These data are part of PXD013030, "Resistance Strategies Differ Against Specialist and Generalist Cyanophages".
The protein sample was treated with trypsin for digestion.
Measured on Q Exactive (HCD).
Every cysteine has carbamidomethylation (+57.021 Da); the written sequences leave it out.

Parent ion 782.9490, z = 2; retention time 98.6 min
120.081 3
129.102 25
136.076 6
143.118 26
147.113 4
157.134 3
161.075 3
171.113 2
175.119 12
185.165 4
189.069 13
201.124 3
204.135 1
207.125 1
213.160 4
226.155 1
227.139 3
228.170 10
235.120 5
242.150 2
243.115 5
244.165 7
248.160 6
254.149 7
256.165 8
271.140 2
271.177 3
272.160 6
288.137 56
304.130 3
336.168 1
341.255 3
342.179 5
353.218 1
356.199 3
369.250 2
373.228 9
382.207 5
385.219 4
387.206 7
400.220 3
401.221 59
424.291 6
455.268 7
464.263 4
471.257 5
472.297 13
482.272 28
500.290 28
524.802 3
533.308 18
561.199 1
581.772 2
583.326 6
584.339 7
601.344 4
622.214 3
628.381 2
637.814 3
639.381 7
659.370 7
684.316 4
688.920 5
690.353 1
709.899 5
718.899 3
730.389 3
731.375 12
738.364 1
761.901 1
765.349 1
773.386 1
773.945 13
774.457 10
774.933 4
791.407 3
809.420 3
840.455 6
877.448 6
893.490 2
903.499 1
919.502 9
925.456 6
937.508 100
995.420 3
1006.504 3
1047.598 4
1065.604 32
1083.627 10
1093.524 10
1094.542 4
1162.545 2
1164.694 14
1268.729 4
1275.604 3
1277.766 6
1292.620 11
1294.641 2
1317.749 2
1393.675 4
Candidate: GMVLVKPGSITPHTK
Assignment confidence: 99%
Theoretical neutral mass: 1563.8807 Da | Precursor mass error: +1.8 ppm | Bonds covered: 11 of 14 | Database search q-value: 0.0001 | Stretches of unproven order: G1-M2, G8-I10
Ions assigned:
y1-H2O: 129.102
y1: 147.113
a2: 161.075
internal-VL-CO: 185.165
b2: 189.069
internal-SI: 201.124
internal-PH-CO: 207.125
internal-VL: 213.160
internal-KP: 226.155
internal-VK: 228.170
internal-PH: 235.120
y2: 248.160
b3: 288.137
internal-TPH: 336.168
internal-LVK: 341.255
a4: 373.228
y3: 385.219
b4: 401.221
y4-H2O: 464.263
a5: 472.297
y4: 482.272
b5: 500.290
y10^2+: 533.308
y5: 583.326
b6: 628.381
y12^2+: 639.381
b13^2+: 659.370
y13^2+: 688.920
b14^2+: 709.899
precursor-H2O^2+: 773.945
y8: 840.455
y9-H2O: 919.502
y9: 937.508
y10-H2O: 1047.598
y10: 1065.604
b11: 1083.627
y12: 1277.766
b13: 1317.749